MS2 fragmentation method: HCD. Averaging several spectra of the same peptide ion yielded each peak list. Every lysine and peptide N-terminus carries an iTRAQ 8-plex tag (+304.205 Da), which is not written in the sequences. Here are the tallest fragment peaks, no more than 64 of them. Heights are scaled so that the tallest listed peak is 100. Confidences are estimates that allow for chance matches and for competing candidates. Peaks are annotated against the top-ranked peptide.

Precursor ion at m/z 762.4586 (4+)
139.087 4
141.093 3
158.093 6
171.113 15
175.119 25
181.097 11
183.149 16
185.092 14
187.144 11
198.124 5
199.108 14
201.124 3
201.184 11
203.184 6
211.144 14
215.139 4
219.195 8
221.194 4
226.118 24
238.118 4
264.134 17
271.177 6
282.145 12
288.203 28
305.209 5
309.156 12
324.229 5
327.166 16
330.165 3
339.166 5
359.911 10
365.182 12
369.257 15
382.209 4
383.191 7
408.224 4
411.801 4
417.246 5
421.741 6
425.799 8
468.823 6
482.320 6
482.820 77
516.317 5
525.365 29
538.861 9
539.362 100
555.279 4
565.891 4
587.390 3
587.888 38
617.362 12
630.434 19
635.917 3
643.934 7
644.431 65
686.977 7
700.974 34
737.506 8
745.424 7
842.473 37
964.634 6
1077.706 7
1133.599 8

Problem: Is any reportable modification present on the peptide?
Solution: No modification to report.

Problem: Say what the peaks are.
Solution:
* 175.119 = y1
* 288.203 = y2
* 417.246 = y3
* 516.317 = y4
* 617.362 = y5
* 745.424 = y6
* 842.473 = y7
* 421.741 = y7 2+
* 1133.599 = y10
* 737.506 = b1
* 369.257 = b1 2+
* 425.799 = b2 2+
* 964.634 = b3
* 482.820 = b3 2+
* 1077.706 = b4
* 539.362 = b4 2+
* 587.888 = b5 2+
* 644.431 = b6 2+
* 700.974 = b7 2+
* 158.093 = y1-NH3
* 271.177 = y2-NH3
* 635.917 = b6-NH3 2+
* 171.113 = int(IG)
* 181.097 = int(PT-H2O)
* 183.149 = int(LP-CO)
* 187.144 = int(TI-CO)
* 198.124 = int(PQ-CO)
* 199.108 = int(PT)
* 201.124 = int(TV)
* 211.144 = int(LP)
* 215.139 = int(TI)
* 226.118 = int(PQ)
* 309.156 = int(PQT-H2O)
* 324.229 = int(LPI)
* 327.166 = int(PQT)
* 330.165 = int(TVE)
* 555.279 = int(PQTVE)
* 305.209 = tag ion

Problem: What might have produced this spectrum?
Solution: KLNLPILPTTTIGSFPQTVELR, high, 99%

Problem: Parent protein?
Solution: 5-methyltetrahydropteroyltriglutamate--homocysteine methyltransferase 1 (MS1, O50008), residues 426 to 447; it is shared, with other genes numbering 1.

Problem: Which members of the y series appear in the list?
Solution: y1, y2, y3, y4, y5, y6, y7 and y10.

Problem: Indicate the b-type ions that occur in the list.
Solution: b1, b2, b3, b4, b5, b6 and b7.

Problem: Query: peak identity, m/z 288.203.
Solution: m/z: 288.203 | Ion: y2 | Description: the last 2 residues (LR), charge 1+